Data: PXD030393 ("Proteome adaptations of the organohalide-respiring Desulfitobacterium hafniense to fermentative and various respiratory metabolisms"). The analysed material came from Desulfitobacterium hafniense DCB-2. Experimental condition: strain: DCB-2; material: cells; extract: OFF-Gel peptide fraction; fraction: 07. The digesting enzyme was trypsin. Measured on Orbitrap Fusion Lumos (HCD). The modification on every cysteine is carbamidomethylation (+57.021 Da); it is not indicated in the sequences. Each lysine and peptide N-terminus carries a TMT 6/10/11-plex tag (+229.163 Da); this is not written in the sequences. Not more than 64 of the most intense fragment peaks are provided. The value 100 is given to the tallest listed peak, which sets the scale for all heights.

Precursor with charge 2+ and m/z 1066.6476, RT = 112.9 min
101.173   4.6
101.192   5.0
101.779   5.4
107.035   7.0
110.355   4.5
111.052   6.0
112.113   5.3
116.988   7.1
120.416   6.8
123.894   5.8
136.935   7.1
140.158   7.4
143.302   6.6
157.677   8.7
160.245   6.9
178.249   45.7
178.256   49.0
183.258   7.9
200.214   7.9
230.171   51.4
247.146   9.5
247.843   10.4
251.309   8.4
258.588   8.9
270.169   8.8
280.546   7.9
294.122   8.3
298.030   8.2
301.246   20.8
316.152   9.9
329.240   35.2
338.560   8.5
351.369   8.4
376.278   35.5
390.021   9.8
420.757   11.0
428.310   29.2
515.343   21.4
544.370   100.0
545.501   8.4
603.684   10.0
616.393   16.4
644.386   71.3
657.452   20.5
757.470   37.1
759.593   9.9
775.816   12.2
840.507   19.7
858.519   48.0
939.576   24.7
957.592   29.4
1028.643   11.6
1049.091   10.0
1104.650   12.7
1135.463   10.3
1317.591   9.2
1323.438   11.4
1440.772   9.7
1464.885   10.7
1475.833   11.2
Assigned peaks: 230.17 (whole tag), 247.15 (internal-VF), 301.25 (a1), 316.15 (internal-VSE), 329.24 (b1), 376.28 (y1), 428.31 (b2), 515.34 (b3), 544.37 (y3), 616.39 (a4), 644.39 (b4), 657.45 (y4), 757.47 (b5), 840.51 (b6-H2O), 858.52 (b6), 939.58 (b7-H2O), 957.59 (b7), 1028.64 (y9), 1104.65 (b8), 1475.83 (b13)
Peptide call: VVSEITVFGGTGVIPAK (prob. 99%)
Molecular formula: C93[13C]8H168N20[15N]2O27; Monoisotopic mass: 2131.2658 Da; Mass error: +6.9 ppm; Explained intensity: 60%; Backbone bonds with an ion: 11 of 16; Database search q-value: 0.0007; Protein: Ig domain protein (Dhaf_4481, B8FWI4); Position in protein: 298-314; Protein's organism: Desulfitobacterium hafniense; Neutral mass: 2131.281 Da; Residues the ladder does not order: G9-V13, P15-A16